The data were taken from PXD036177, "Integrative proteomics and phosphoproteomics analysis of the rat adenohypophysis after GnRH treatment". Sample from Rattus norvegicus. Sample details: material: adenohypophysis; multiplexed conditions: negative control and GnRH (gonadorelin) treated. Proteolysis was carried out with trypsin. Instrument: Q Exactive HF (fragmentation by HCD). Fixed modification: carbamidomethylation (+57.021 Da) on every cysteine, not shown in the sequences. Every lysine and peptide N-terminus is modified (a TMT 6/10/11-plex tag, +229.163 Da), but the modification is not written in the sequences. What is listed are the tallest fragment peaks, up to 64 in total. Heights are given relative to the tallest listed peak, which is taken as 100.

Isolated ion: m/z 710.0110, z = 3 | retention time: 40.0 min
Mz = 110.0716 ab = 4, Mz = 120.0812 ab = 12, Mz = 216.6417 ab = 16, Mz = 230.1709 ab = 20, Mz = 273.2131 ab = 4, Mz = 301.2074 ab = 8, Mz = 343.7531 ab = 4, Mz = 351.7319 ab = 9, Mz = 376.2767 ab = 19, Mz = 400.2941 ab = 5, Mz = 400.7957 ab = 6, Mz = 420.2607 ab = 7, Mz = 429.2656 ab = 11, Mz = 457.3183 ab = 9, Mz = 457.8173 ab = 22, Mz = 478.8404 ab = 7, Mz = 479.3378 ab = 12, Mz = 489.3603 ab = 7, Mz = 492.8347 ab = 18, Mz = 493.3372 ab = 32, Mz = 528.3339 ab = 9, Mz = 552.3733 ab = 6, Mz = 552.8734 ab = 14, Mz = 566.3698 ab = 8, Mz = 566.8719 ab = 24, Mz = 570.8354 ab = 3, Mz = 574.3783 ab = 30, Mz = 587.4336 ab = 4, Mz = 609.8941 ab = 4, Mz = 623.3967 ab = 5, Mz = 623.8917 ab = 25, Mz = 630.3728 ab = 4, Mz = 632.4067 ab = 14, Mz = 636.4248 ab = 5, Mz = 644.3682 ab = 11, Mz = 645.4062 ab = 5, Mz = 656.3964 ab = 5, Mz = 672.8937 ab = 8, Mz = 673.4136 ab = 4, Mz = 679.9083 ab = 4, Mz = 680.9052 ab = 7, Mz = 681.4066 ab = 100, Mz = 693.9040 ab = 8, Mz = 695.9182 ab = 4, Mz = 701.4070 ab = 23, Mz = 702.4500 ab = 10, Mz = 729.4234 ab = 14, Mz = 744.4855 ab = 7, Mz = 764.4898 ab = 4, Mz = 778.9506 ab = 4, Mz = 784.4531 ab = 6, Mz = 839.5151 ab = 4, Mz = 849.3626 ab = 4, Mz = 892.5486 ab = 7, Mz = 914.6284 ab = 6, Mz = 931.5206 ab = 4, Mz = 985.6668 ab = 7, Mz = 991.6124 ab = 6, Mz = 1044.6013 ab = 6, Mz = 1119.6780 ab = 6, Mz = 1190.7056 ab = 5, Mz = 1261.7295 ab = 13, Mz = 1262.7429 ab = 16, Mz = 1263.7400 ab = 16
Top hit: DM[+15.9949]DNQIFGAYATHPFR
Certainty: 0.60
Alternative assignments: another sequence or form (0.40)
Matched peaks: imm. H 110.0716, imm. F 120.0812, cleaved tag 230.1709, b5 849.3626
Probably mixed in: AQVQQFLK, charge 2, m/z 710.44; its peaks: y1 376.2767, b2 429.2656, y2 489.3603, b3 528.3339, y3 636.4248, b4 656.3964, y4 764.4898, b5 784.4531, y5 892.5486, b6 931.5206, y6 991.6124, b7 1044.6013, y7 1119.6780